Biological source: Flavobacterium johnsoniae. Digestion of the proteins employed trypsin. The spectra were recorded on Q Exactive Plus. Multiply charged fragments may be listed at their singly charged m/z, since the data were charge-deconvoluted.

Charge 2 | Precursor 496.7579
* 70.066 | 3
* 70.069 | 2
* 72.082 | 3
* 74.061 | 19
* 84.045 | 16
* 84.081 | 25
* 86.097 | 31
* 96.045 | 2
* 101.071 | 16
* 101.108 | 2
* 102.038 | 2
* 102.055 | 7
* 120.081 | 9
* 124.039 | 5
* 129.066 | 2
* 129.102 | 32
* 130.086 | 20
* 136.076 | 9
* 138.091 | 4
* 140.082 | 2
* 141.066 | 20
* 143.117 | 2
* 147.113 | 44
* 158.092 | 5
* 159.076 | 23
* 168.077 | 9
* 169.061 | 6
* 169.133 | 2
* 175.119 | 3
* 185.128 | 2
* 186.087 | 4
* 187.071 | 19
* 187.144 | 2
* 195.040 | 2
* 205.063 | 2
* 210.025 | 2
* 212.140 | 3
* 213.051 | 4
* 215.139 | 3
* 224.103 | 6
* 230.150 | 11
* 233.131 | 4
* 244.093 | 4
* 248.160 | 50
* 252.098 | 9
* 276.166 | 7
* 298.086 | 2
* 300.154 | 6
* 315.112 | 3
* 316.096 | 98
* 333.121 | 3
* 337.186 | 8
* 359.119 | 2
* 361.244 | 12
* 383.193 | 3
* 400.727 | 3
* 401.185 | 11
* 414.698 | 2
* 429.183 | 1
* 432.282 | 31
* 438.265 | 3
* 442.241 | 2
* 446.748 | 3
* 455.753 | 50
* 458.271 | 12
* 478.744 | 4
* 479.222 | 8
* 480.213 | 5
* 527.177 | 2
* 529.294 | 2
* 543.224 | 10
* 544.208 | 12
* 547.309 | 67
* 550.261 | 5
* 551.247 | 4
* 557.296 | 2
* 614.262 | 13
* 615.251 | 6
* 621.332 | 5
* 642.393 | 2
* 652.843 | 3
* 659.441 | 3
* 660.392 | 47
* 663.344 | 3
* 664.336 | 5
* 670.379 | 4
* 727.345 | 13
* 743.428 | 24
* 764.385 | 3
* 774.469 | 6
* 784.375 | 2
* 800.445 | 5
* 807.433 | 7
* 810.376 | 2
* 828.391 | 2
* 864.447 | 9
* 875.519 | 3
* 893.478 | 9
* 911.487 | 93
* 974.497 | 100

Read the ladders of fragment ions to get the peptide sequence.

Since the precursor at m/z 496.7579 has charge 2+, its neutral mass is 991.501 Da.

Start at 19.018 (water plus a proton) and follow the y series from the C-terminus:
y1 147.113: +128.095 = K
y2 248.160: +101.047 = T
y3 361.244: +113.084 = L/I
y4 432.282: +71.038 = A
y5 547.309: +115.027 = D
y6 660.392: +113.083 = L/I
y7 807.433: +147.041 = M(+15.99)
y8 864.447: +57.014 = G
From the last y ion to the intact peptide (MH+): 128.06 = Q

From the N-terminus, the b series, with one proton (1.007) as its origin:
b2 186.087: +185.080 = maybe A + N, or G + Q; order not shown
b3 333.121: +147.034 = M(+15.99)

The matching sequence is QGM[Oxidation]IDALTK, which has a calculated mass of 991.501 Da. The masses do not tell L from I, so that choice is not read from the ladders.

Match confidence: 99%
Ion assignments: 74.061 [imm T]; 84.045 [imm Q-NH3]; 84.081 [imm K-NH3]; 86.097 [imm L/I]; 101.071 [a1]; 101.108 [imm K]; 129.102 [y1-H2O]; 130.086 [y1-NH3]; 147.113 [y1]; 158.092 [a2]; 159.076 [DA-CO internal]; 168.077 [b2-H2O]; 169.061 [b2-NH3]; 185.128 [AL internal]; 186.087 [b2]; 187.071 [DA internal]; 187.144 [LT-CO internal]; 205.063 [GM[Oxidation] internal]; 215.139 [LT internal]; 230.150 [y2-H2O]; 248.160 [y2]; 300.154 [IDA internal]; 315.112 [b3-H2O]; 316.096 [b3-NH3]; 333.121 [b3]; 361.244 [y3]; 429.183 [b4-NH3]; 432.282 [y4]; 529.294 [y5-H2O]; 543.224 [b5-H2O]; 544.208 [b5-NH3]; 547.309 [y5]; 614.262 [b6-H2O]; 660.392 [y6]; 727.345 [b7-H2O]; 743.428 [y7-CH4SO]; 807.433 [y7]; 828.391 [b8-H2O]; 864.447 [y8]